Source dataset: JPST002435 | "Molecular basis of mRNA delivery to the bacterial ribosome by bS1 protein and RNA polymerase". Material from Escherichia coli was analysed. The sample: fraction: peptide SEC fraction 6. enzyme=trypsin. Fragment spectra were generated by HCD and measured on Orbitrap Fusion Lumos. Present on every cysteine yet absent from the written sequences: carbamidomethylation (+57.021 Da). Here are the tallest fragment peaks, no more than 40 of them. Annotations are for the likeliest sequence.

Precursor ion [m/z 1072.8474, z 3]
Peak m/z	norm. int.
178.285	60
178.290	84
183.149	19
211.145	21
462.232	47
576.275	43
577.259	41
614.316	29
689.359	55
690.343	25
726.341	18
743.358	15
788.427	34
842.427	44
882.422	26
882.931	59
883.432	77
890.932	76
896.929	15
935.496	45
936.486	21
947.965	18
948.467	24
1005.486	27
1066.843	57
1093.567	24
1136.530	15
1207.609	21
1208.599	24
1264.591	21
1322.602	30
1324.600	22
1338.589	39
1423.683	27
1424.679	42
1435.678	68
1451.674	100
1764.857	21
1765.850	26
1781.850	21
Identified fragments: y4 (462.232), y5 (576.275), y6 (689.359), y7 (788.427), y8 (935.496), y10 (1093.567), y11 (1208.599), y13 (1424.679), y16 (1765.850), y16++ (883.432), b5 (614.316), b6 (743.358), b7 (842.427), b8 (1005.486), b11 (1338.589), b12 (1451.674), b12++ (726.341), b15++ (896.929), b22++ (1264.591), a12 (1423.683), parent-H2O+++ (1066.843), IP-CO internal (183.149), IP internal (211.145)
Candidates, best first:
  DIKEQEVYM[Oxidation]GEIPLMTDN[Deamidated]GTFVINGTER (confidence 55%)
  DIKEQEVYM[Oxidation]GEIPLMTDNGTFVINGTER selected as M+1 (confidence 25%)
  DIKEQEVYMGEIPLM[Oxidation]TDN[Deamidated]GTFVINGTER (confidence 10%)
Protein match: DNA-directed RNA polymerase subunit beta (rpoB, P0A8V4)
Residues: 116-143
Organism: Escherichia coli
Observed mass: 3215.520 Da